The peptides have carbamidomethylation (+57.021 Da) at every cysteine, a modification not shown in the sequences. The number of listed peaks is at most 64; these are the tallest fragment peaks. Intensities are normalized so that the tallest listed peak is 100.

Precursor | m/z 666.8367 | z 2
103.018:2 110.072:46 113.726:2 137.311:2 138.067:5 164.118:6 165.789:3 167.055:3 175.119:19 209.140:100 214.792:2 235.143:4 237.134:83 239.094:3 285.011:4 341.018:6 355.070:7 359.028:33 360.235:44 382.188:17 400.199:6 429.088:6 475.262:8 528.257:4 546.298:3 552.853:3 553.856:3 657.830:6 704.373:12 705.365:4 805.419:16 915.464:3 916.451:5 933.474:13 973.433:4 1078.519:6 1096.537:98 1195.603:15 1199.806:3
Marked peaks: 110.072 = immonium H, 175.119 = y1, 209.140 = a2, 237.134 = b2, 360.235 = y3, 382.188 = b3-H2O, 400.199 = b3, 475.262 = y4, 528.257 = b4, 546.298 = y5, 657.830 = parent-H2O++, 704.373 = y7, 805.419 = y8, 915.464 = y9-H2O, 916.451 = y9-NH3, 933.474 = y9, 973.433 = b9, 1078.519 = y10-H2O, 1096.537 = y10, 1195.603 = y11
Leading candidate: HVYQTGTAN[Deamidated]GKR
Chance of being right: 0.99
PTMs: deamidation on N9 | Formula: C56H89N19O19 | Matched intensity: 83% | Bond coverage: 9 of 11 | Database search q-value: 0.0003 | Organism: Bacillus atrophaeus | Order taken from the database: G6-T7, G10-K11

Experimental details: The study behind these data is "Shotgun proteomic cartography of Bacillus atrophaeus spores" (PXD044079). The specimen is from Bacillus atrophaeus ATCC 9372. Experimental condition: strain: ATCC 9372; material: spores; extract: SDS-PAGE single band, trypsin digest. Digestion: trypsin. Instrument | Q Exactive HF.